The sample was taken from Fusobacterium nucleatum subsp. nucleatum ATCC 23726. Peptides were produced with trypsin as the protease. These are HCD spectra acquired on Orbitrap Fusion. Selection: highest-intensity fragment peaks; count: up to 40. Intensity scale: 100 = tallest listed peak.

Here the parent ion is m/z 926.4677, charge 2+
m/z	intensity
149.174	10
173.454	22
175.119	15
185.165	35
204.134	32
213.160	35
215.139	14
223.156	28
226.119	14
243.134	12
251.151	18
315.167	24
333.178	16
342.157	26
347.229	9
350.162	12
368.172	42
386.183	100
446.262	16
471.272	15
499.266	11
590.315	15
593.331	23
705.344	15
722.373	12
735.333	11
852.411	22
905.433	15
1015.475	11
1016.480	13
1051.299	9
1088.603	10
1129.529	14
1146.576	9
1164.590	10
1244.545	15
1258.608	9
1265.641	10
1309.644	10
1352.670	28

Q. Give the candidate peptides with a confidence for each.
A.
* IVLGPQDNYFDENSIK: 90%

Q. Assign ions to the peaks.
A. 185.17 = a2, 213.16 = b2, 315.17 = internal NSI, 347.23 = y3, 590.32 = y5, 705.34 = y6, 735.33 = y12(2+), 852.41 = y7, 1015.48 = y8, 1244.55 = y10
Probably mixed in: FTHISTGGGASLEFLEGK/2 at m/z 925.97, with 204.13 = y2, 333.18 = y3, 386.18 = b3, 446.26 = y4, 499.27 = b4, 593.33 = y5, 722.37 = y6, 1016.48 = b11, 1164.59 = y12, 1258.61 = b13, 1265.64 = y13, 1352.67 = y14